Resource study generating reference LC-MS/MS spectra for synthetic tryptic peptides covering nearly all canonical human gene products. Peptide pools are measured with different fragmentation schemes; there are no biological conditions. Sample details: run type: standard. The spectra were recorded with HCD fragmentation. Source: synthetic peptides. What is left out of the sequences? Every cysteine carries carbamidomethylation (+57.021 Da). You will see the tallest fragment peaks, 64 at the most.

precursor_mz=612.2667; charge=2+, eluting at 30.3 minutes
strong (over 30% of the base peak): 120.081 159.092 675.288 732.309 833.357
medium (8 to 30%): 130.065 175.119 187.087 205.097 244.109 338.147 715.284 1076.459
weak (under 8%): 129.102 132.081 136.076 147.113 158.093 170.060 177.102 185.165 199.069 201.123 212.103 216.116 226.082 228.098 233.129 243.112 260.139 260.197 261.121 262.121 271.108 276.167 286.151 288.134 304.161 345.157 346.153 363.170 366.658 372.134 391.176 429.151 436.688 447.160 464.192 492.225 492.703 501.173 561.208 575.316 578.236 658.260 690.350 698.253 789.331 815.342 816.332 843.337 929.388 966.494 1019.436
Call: FGWTGPNCER (0.99)
Mods: only the fixed ones
Formula: C53H74N16O16S
Mass error: -0.1 ppm
Matched intensity: 81%
Bonds covered: 9 of 9
Neutral mass: 1222.519 Da
Identified fragments: 175.119 is y1, 304.161 is y2, 464.192 is y3, 578.236 is y4, 675.288 is y5, 338.147 is y5++, 732.309 is y6, 366.658 is y6++, 833.357 is y7, 1019.436 is y8, 1076.459 is y9, 205.097 is b2, 391.176 is b3, 492.225 is b4, 158.093 is y1-NH3, 286.151 is y2-H2O, 561.208 is y4-NH3, 658.260 is y5-NH3, 715.284 is y6-NH3, 815.342 is y7-H2O, 816.332 is y7-NH3, 187.087 is b2-H2O, 177.102 is a2, 212.103 is int(PN), 244.109 is int(GW), 260.139 is int(WT-CO), 288.134 is int(WT), 345.157 is int(GWT), 372.134 is int(PNC), 501.173 is int(PNCE), 120.081 is Imm-F, 159.092 is Imm-W